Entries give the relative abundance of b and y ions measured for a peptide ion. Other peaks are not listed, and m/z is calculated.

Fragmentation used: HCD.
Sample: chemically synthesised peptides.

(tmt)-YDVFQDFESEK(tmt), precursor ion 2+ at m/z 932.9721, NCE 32
376.276=0.41(y1)  393.234=0.23(b1)  505.318=0.14(y2)  508.260=1.00(b2)  592.350=0.36(y3)  607.329=0.41(b3)  721.393=0.14(y4)  754.397=0.27(b4)  868.461=0.55(y5)  882.456=0.18(b5)
983.488=0.23(y6)  997.483=0.55(b6)  1111.547=0.18(y7)  1144.551=0.09(b7)  1258.615=0.27(y8)  1273.594=0.14(b8)  1357.684=0.23(y9)  1360.626=0.05(b9)  1472.711=0.14(y10)  1489.668=0.09(b10)

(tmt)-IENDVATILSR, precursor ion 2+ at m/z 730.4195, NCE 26
175.119=0.31(y1)  262.151=0.04(y2)  343.254=0.66(b1)  375.235=0.09(y3)  472.297=0.32(b2)  586.340=0.06(b3)  589.367=0.07(y5)  660.404=0.13(y6)  701.367=1.00(b4)  759.472=0.80(y7)
800.435=0.13(b5)  871.472=0.16(b6)  972.520=0.22(b7)  988.542=0.30(y9)  1085.604=0.17(b8)  1117.585=0.48(y10)  1198.688=0.15(b9)  1285.720=0.16(b10)

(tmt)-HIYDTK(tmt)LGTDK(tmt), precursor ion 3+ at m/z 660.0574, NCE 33
367.229=0.40(b1)  376.276=0.40(y1)  480.313=0.20(b2)  610.884=1.00(y7 2+)  749.930=0.40(y9 2+)  758.403=0.40(b4)  801.948=0.40(b10 2+)  806.472=0.40(y10 2+)

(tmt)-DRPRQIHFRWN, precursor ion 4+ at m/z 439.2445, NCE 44
133.061=0.18(y1)  251.153=0.35(b2 2+)  252.156=0.15(b4 3+)  294.842=0.10(b5 3+)  299.679=0.03(b3 2+)  319.140=0.06(y2)  332.536=0.04(b6 3+)  345.197=1.00(b1)  377.730=0.58(b4 2+)  378.223=0.30(b7 3+)
427.246=0.10(b8 3+)  441.759=0.14(b5 2+)  475.241=0.06(y3)  479.279=0.05(b9 3+)  498.301=0.13(b6 2+)  501.298=0.06(b2)  566.831=0.11(b7 2+)  598.351=0.08(b3)  622.310=0.24(y4)  627.336=0.04(y9 2+)
640.365=0.12(b8 2+)  759.369=0.05(y5)  882.511=0.02(b5)

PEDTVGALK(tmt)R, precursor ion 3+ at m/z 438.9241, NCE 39
175.119=0.36(y1)  227.103=0.13(b2)  266.692=0.02(y2 2+)  323.234=0.02(y3 2+)  342.130=0.09(b3)  358.753=0.02(y4 2+)  387.263=0.18(y5 2+)  436.798=0.19(y6 2+)  443.177=0.02(b4)  487.321=0.81(y7 2+)
532.377=0.02(y2)  544.835=0.77(y8 2+)  609.356=1.00(y9 2+)  645.461=0.03(y3)  716.498=0.03(y4)  773.519=0.12(y5)  872.588=0.03(y6)

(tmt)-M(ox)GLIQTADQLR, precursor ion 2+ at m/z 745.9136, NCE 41
175.119=0.70(y1)  288.203=0.10(y2)  377.206=0.04(b1)  416.262=1.00(y3)  434.227=0.05(b2)  531.289=0.07(y4)  547.311=0.12(b3)  602.326=0.19(y5)  660.395=0.08(b4)  703.373=0.10(y6)
788.454=0.03(b5)  831.432=0.09(y7)  944.516=0.11(y8)  1057.600=0.05(y9)  1075.566=0.01(b8)  1114.621=0.28(y10)

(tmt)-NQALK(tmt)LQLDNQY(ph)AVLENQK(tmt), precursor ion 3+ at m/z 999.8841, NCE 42
344.213=0.61(b1)  376.276=1.00(y1)  472.272=0.67(b2)  504.334=0.43(y2)  507.329=0.83(b5 2+)  543.309=0.75(b3)  563.871=0.46(b6 2+)  618.377=0.76(y3)  627.900=0.80(b7 2+)  656.393=0.51(b4)
684.442=0.13(b8 2+)  741.956=0.74(b9 2+)  747.420=0.57(y4)  758.374=0.05(y10 2+)  798.977=0.35(b10 2+)  860.504=0.55(y5)  863.007=0.31(b11 2+)  959.572=0.24(y6)  984.521=0.07(b12 2+)  1013.651=0.33(b5)
1030.609=0.24(y7)  1126.735=0.12(b6)  1254.793=0.14(b7)  1273.639=0.05(y8)  1482.904=0.07(b9)  1515.741=0.04(y10)

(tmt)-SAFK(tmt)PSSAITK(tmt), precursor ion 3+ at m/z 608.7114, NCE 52
317.202=0.88(b1)  376.276=0.47(y1)  388.239=1.00(b2)  446.786=0.12(b4 2+)  477.323=0.44(y2)  495.313=0.02(b5 2+)  535.308=0.41(b3)  538.829=0.06(b6 2+)  582.345=0.10(b7 2+)  590.407=0.11(y3)
617.863=0.01(b8 2+)  645.413=0.01(y8 2+)  661.445=0.06(y4)  748.477=0.05(y5)  835.509=0.04(y6)  892.566=0.03(b4)  932.561=0.10(y7)

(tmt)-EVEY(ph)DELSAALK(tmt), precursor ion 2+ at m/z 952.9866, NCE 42
359.213=1.00(b1)  376.276=0.90(y1)  458.281=0.42(b2)  489.360=0.35(y2)  560.397=0.22(y3)  587.324=0.41(b3)  631.434=0.13(y4)  718.466=0.25(y5)  830.353=0.12(b4)  831.550=0.11(y6)
945.380=0.35(b5)  960.593=0.07(y7)  1074.423=0.26(b6)  1187.507=0.07(b7)  1345.576=0.06(b9)  1416.613=0.07(b10)

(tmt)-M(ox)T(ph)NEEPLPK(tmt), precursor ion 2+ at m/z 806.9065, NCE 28
342.236=0.01(y4 2+)  376.276=0.07(y1)  377.206=0.12(b1)  473.328=1.00(y2)  558.220=0.12(b2)  586.413=0.02(y3)  672.263=0.02(b3)  683.465=0.60(y4)  801.305=0.11(b4)  812.508=0.16(y5)
930.348=0.20(b5)  941.551=0.07(y6)  1055.593=0.29(y7)  1140.485=0.11(b7)  1236.607=0.01(y8)

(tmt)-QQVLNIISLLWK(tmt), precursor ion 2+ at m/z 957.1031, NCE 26
358.229=0.21(b1)  376.276=1.00(y1)  486.287=0.19(b2)  562.355=0.32(y2)  585.356=0.21(b3)  675.439=0.17(y3)  698.440=0.24(b4)  788.523=0.09(y4)  812.483=0.19(b5)  875.555=0.25(y5)
925.567=0.43(b6)  988.639=0.32(y6)  1038.651=0.25(b7)  1125.683=0.14(b8)  1215.766=0.17(y8)  1238.767=0.11(b9)  1328.850=0.22(y9)  1351.851=0.24(b10)  1427.919=0.10(y10)  1537.930=0.13(b11)
1555.977=0.12(y11)

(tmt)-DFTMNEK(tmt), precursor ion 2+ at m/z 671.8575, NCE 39
345.197=1.00(b1)  376.276=0.75(y1)  492.266=0.41(b2)  505.318=0.54(y2)  593.313=0.51(b3)  619.361=0.40(y3)  724.354=0.27(b4)  750.402=0.28(y4)  838.397=0.42(b5)  851.449=0.24(y5)
967.439=0.28(b6)  998.518=0.25(y6)

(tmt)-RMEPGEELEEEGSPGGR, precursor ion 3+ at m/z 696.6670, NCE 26
323.681=0.67(b3 2+)  529.761=0.33(b7 2+)  530.268=0.67(y6)  586.303=0.33(b8 2+)  650.824=1.00(b9 2+)  659.311=0.33(y7)  715.345=0.67(b10 2+)  779.866=0.67(b11 2+)  788.353=0.33(y8)